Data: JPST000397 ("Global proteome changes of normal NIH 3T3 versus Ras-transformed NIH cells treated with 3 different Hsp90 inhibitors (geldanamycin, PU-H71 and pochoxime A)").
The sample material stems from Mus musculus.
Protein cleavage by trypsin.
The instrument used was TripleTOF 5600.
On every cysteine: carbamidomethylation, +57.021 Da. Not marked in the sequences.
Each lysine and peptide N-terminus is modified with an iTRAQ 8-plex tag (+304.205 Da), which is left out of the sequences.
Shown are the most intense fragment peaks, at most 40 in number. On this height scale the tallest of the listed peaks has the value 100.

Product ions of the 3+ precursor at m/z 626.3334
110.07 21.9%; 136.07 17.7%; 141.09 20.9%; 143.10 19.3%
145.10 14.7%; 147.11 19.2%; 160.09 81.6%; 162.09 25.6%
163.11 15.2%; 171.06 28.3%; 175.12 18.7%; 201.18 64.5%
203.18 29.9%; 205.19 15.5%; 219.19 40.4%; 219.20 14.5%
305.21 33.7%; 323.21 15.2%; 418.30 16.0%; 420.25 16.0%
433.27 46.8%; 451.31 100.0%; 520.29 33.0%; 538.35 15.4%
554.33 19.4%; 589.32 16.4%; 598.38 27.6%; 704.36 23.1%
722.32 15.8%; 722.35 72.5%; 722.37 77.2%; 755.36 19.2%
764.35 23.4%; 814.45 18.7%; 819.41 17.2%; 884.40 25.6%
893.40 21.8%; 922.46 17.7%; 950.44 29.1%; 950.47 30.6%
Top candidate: QSSDPMLSEFK (prob. 0.99)
Monoisotopic mass: 1875.9862 Da
Explained intensity: 37%
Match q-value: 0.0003
Assignments:
- 451.31: y1
- 598.38: y2
- 814.45: y4
- 433.27: b1
- 520.29: b2
- 722.37: b4
- 819.41: b5
- 950.44: b6
- 589.32: b3-H2O
- 704.36: b4-H2O
- 922.46: a6
- 305.21: cleaved tag